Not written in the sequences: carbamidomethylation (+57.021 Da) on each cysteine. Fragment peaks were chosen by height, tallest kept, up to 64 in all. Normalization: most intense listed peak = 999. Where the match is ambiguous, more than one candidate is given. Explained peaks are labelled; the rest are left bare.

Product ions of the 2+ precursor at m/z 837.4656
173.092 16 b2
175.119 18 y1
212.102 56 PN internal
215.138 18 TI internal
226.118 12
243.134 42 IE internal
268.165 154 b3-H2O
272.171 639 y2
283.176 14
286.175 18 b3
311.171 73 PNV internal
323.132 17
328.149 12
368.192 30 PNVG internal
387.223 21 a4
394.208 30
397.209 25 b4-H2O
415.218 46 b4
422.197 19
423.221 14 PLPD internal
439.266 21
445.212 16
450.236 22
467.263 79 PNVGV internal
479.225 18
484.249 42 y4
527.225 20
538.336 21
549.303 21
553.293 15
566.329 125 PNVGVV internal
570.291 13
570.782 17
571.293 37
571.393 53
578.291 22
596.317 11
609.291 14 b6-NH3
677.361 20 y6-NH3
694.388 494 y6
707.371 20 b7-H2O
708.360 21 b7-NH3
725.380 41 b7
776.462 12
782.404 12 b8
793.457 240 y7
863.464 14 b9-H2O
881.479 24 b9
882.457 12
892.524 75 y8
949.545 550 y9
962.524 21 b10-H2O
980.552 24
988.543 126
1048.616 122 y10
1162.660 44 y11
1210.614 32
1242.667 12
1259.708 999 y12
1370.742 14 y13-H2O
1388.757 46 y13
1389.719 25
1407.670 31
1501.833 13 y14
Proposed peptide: ATIEPNVGVVPLPDPR [0.99]
Mods: none
Theoretical neutral mass: 1672.9148 Da
Precursor mass error: +1.1 ppm
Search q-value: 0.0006
Measured neutral mass: 1672.917 Da
Peptide ends: one end was not made by the enzyme

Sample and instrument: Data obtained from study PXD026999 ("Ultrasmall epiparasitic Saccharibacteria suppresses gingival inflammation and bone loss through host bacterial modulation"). The sample was sourced from Schaalia odontolytica. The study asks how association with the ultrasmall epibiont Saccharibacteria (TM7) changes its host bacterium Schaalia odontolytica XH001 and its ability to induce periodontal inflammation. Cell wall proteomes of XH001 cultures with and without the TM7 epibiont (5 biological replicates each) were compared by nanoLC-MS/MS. Sample details: material: cell wall; medium: brain heart infusion (BHI) broth; time: 24 h growth; extract: mutanolysin-released cell wall proteins. Proteolysis was carried out with trypsin. The instrument in this experiment was Orbitrap Fusion.